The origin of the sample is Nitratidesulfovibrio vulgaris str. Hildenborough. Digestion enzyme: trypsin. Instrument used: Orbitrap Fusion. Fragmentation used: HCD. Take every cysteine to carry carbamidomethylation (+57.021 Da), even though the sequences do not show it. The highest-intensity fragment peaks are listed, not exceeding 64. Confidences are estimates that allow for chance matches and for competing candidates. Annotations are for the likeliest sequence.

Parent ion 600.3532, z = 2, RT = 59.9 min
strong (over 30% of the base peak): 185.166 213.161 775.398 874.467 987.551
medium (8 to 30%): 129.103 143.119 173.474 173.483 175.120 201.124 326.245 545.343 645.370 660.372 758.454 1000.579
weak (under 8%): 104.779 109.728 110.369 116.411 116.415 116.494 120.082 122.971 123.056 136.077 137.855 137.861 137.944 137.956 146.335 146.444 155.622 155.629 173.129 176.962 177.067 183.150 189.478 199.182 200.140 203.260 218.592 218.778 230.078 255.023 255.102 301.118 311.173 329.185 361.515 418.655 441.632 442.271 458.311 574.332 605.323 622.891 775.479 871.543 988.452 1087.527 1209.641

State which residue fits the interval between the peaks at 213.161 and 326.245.
For a gap of 113.084, the match is leucine or isoleucine (L/I), with residue mass 113.084.

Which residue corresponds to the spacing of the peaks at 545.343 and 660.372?
Gap 115.029: aspartate (D), residue mass 115.027.

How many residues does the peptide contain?
Residues: 11.

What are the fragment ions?
175.120 = y1 | 458.311 = y4 | 545.343 = y5 | 660.372 = y6 | 775.398 = y7 | 874.467 = y8 | 987.551 = y9 | 213.161 = b2 | 326.245 = b3 | 185.166 = a2

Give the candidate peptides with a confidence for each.
VLIVDDSALVR
Confidence in the match: high

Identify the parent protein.
Protein-glutamate methylesterase/protein-glutamine glutaminase 1 (cheB1, P62636), residues 7 to 17.